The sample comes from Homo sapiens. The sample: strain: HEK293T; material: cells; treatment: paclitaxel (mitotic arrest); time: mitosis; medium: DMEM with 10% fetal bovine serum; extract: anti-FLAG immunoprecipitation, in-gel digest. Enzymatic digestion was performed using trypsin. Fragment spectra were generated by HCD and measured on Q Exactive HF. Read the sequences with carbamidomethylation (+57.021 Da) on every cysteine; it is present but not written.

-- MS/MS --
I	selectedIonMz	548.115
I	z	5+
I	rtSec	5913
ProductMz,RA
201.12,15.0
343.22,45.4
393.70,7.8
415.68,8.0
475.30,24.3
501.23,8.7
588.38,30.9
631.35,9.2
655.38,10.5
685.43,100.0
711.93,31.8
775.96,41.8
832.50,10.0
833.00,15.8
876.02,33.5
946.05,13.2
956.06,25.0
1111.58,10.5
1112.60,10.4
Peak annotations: 475.30 y4, 588.38 y5, 685.43 y6, 343.22 y6++, 655.38 y12++, 711.93 y13++, 775.96 y14++, 832.50 y15++, 876.02 y16++, 501.23 b5, 946.05 y18-H2O++, 201.12 int(LS), 833.00 y15++ isotope
Possible sequences:
#1 NADLSITLGTSLQIRPSGNLPLATKR - probable
Mods: none | Theoretical neutral mass: 2735.5294 Da | Matched intensity: 84% | Bond coverage: 9 of 25 | From protein: NAD-dependent protein deacylase sirtuin-6 (SIRT6, Q8N6T7) | Position in protein: 206-231 | Species: Homo sapiens | Observed mass: 2735.539 Da